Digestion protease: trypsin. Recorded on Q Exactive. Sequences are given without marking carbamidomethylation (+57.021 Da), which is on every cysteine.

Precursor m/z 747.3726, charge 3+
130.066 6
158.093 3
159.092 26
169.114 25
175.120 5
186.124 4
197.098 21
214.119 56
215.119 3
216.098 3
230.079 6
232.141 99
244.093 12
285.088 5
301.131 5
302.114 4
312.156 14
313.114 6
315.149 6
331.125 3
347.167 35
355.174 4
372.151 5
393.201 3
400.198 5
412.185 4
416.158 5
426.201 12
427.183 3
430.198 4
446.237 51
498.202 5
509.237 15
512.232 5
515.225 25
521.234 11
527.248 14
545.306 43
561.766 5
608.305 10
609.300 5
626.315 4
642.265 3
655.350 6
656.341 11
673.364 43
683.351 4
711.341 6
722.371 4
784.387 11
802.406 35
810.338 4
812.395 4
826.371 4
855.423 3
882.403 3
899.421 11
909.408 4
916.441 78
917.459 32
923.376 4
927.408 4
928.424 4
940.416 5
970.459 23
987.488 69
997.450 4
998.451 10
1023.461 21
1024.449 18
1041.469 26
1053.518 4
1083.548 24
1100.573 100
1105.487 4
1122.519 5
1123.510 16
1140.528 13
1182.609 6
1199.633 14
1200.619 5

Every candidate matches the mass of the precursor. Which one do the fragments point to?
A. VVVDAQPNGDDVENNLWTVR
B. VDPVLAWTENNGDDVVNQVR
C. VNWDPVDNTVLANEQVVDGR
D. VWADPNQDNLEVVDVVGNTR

C

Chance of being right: 99%
Fragment ions:
158.09 → y1-NH3
159.09 → immonium W
175.12 → y1
186.12 → a2
214.12 → b2
216.10 → int. NT
230.08 → int. DN
232.14 → y2
244.09 → int. NE
301.13 → int. NW
302.11 → int. WD
312.16 → int. DPV
313.11 → int. DNT-H2O
331.13 → int. DNT
347.17 → y3
372.15 → int. NEQ
393.20 → y7-NH3²⁺
400.20 → b3
416.16 → int. NWD
426.20 → int. PVDN
427.18 → int. DPVD
446.24 → y4
498.20 → b4-NH3
515.23 → b4
527.25 → int. PVDNT
545.31 → y5
626.32 → int. PVDNTV
655.35 → y6-H2O
656.34 → y6-NH3
673.36 → y6
683.35 → a6
711.34 → b6
784.39 → y7-H2O
802.41 → y7
826.37 → b7
899.42 → y8-NH3
916.44 → y8
923.38 → b8-NH3
940.42 → b8
970.46 → y9-NH3
987.49 → y9
1023.46 → b9-H2O
1024.45 → b9-NH3
1041.47 → b9
1083.55 → y10-NH3
1100.57 → y10
1122.52 → b10-H2O
1123.51 → b10-NH3
1140.53 → b10
1182.61 → y11-NH3
1199.63 → y11